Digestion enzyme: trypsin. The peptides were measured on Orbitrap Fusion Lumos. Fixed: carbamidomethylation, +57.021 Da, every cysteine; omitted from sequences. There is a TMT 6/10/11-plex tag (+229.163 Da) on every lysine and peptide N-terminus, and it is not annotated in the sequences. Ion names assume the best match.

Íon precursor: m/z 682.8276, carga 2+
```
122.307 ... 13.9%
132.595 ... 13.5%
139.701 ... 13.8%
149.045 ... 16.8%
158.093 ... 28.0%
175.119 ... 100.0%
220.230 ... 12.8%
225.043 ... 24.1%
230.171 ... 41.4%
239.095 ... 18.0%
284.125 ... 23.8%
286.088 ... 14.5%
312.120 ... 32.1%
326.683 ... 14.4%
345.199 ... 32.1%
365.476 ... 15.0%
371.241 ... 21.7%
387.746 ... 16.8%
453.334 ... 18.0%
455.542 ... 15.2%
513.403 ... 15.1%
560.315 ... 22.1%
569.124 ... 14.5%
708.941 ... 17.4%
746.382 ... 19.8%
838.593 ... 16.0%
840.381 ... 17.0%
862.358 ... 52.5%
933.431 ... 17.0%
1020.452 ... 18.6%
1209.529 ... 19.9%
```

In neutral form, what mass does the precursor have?
From (m/z − 1.00728) × 2 we get 1363.641 Da.

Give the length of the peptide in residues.
The peptide has 10 residues.

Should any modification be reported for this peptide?
Modifications to report: none.

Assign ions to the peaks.
158.093 y1-NH3; 175.119 y1; 230.171 cleaved tag; 345.199 b1; 560.315 y5; 746.382 y7; 862.358 b6; 1020.452 y9

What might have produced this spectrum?
DNCGEGVQTR, secure

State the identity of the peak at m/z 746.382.
You are looking at y7 at m/z 746.382, which corresponds to the last 7 residues (GEGVQTR), charge 1+.